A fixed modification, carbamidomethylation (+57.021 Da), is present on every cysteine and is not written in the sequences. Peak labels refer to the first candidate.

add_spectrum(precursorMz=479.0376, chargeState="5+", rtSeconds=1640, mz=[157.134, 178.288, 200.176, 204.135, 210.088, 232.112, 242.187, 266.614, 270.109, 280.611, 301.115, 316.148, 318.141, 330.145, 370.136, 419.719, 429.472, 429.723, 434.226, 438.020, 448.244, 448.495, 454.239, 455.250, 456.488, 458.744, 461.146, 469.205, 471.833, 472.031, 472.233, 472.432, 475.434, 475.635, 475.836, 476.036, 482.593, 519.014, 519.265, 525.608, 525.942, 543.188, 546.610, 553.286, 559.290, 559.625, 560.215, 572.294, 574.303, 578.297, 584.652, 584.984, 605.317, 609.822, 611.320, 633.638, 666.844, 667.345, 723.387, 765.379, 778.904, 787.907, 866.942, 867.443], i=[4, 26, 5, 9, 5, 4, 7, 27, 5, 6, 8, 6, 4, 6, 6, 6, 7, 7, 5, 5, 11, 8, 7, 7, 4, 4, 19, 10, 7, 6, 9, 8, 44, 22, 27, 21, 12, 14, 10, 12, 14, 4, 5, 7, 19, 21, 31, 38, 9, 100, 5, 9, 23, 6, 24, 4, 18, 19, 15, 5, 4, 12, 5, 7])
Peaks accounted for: y2+ = 204.135, y8++ = 455.250, y10++ = 574.303, y11++ = 609.822, y12++ = 666.844, y13++ = 723.387, y13+++ = 482.593, y14++ = 787.907, y14+++ = 525.608, y15+++ = 559.290, y16++ = 866.942, y16+++ = 578.297, y17+++ = 611.320, b3+ = 301.115, b4+ = 461.146, b5+ = 560.215, y3-NH3+ = 316.148, y14-H2O++ = 778.904, b5-NH3+ = 543.188, precursor-H2O^5 = 475.434, precursor-NH3^5 = 475.635, precursor-NH3^5 isotope = 475.836, precursor-NH3^5 2nd isotope = 476.036, y14+++ isotope = 525.942, y15+++ isotope = 559.625, y12++ isotope = 667.345, y16++ isotope = 867.443
Ranked matches: {"DGQCVVGTELNATHHRPVSEGK": "near certain, 99%"}
Modifications: only the fixed ones
Cleavages seen: 12 of 21
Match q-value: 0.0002
Protein: Proofreading thioesterase EntH (entH, P0A8Y8)
Organism: Escherichia coli
Neutral mass: 2390.152 Da
Residues the ladder does not order: D1-Q3, T13-H14, H15-E20, G21-K22

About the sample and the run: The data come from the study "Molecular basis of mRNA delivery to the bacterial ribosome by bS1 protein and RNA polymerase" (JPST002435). The biological source of the sample is Escherichia coli. Peptides were generated by digestion with trypsin. Instrument: Orbitrap Fusion Lumos; fragmentation: HCD.